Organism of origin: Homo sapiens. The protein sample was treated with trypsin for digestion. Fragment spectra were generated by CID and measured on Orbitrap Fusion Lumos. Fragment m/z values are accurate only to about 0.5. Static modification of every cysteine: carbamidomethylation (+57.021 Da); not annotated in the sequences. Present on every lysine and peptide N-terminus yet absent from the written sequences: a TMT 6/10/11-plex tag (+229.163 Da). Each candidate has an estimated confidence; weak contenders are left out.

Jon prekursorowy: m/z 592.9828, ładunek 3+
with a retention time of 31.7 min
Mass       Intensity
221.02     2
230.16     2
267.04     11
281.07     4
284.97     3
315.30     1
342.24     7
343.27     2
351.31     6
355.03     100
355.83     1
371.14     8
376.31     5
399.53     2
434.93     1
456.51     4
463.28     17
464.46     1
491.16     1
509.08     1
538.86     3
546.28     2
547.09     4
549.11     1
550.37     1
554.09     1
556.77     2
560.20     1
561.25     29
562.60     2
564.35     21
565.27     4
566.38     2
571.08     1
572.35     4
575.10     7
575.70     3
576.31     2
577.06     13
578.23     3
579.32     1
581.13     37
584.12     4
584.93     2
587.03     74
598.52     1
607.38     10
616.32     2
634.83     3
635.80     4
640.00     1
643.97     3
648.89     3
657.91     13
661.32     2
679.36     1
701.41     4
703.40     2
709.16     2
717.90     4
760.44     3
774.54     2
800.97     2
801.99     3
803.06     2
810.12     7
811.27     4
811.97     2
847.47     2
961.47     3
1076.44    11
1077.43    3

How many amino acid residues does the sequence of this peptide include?
Length: 12 residues.

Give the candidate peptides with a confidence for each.
ILCSGSNDHTSK [confident]

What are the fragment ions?
y4++ at 351.31, y1 at 376.31, y2 at 463.28, y2 isotope at 464.46, b8++ at 538.86, y3 at 564.35, y3 isotope at 565.27, y9++ at 581.13, prec-H2O+++ at 587.03, b9++ at 607.38, b10-H2O++ at 648.89, b10++ at 657.91, y11++ at 717.90, b5 at 760.44, b6 at 847.47, b7 at 961.47, b8 at 1076.44, b8 isotope at 1077.43

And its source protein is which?
pre-mRNA 3' end processing protein WDR33 (WDR33, Q9C0J8), residues 389 to 400.

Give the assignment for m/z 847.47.
Peak at m/z 847.47, assigned b6: the first 6 residues (ILCSGS), charge 1+.

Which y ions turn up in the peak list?
y1, y2, y3, y4, y9 and y11.